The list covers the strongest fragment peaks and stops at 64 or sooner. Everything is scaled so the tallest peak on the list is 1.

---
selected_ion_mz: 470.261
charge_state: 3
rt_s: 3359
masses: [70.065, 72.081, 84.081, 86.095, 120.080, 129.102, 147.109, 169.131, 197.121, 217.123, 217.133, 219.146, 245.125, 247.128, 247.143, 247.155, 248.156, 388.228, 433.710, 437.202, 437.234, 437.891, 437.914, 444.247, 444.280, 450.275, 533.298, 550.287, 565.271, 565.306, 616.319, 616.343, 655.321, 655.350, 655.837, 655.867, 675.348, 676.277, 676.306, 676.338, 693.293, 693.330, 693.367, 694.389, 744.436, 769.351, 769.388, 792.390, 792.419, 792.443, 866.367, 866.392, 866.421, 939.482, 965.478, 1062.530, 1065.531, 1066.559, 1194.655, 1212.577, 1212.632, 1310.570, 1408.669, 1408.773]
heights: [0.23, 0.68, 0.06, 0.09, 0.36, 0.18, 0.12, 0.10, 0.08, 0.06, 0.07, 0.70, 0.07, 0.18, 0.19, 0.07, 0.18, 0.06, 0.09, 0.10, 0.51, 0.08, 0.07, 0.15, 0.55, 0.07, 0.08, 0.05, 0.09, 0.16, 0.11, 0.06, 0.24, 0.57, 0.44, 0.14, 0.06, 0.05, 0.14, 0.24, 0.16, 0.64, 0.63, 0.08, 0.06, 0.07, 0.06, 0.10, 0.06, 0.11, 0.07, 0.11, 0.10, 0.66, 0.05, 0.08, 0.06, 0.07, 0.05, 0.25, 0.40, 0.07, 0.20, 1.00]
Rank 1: VPFGTYKGDPVTK - very high, 99%
Modifications: none
Molecular formula: C66H101N15O19
Backbone bonds with an ion: 9 of 12
From protein: Maltose epimerase (Lreu_1538, A5VLQ9)
Species: Limosilactobacillus reuteri
Order not shown by the fragments: G4-Y6, G8-D9
Identified fragments:
ion	m/z
y1	147.109
y2	248.156
y4	444.280
y6	616.319
y7	744.436
y10	1065.531
y10^2	533.298
y11	1212.632
y12^2	655.350
y12^3	437.234
b2	197.121
b9	965.478
b10	1062.530
y1-H2O	129.102
y11-H2O	1194.655
a2	169.131
Imm-P	70.065
Imm-V	72.081
Imm-K-NH3	84.081
Imm-F	120.080

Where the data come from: Cells removed by repeated centrifugation and 0.45 µm filtration; vesicles pelleted by ultracentrifugation. Pellets lysed by pressure in n-propanol/ammonium bicarbonate; pressure-cycling trypsin digestion; C18 nano-LC 180 min gradient, TripleTOF 5600 data-dependent MS/MS. The sample: organism: Lactobacillus reuteri; strain: ATCC 23272; material: cell pellet; time: 60 h growth; medium: MRS broth, anaerobic. The protease here was trypsin. The instrument was TripleTOF 5600.